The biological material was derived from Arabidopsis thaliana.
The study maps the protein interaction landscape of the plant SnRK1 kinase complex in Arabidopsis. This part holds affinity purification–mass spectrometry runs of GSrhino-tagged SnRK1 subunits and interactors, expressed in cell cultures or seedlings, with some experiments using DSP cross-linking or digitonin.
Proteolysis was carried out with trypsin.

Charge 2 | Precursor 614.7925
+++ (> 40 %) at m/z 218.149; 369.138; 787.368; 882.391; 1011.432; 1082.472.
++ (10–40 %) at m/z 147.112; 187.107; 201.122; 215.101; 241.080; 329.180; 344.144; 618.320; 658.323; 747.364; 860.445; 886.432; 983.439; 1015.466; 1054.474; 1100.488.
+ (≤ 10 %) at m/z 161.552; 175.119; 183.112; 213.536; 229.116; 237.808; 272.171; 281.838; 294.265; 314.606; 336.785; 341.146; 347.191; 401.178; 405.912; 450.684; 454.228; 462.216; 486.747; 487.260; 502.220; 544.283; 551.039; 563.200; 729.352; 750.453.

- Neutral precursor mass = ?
  1227.570 Da, which is the difference m/z − 1.00728 multiplied by 2.

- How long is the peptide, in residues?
  It has 10 residues.

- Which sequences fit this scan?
  [Gln->pyro-Glu]-QEQIERDEAK
Match probability: 99%

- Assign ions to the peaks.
  147.11 (y_1), 201.12 (y_2-NH3), 218.15 (y_2), 241.08 (b_2), 329.18 (y_3-H2O), 341.15 (a_3), 347.19 (y_3), 369.14 (b_3), 401.18 (internal ERD), 462.22 (y_4), 618.32 (y_5), 729.35 (y_6-H2O), 747.36 (y_6), 860.45 (y_7), 882.39 (b_7), 983.44 (a_8), 1011.43 (b_8), 1054.47 (a_9), 1082.47 (b_9)
Likely interfering peptide: DVEVENGGSAPR (2+, m/z 615.29): 175.12 (y_1), 215.10 (b_2), 272.17 (y_2), 344.14 (b_3), 487.26 (y_5), 544.28 (y_6), 658.32 (y_7), 787.37 (y_8), 886.43 (y_9)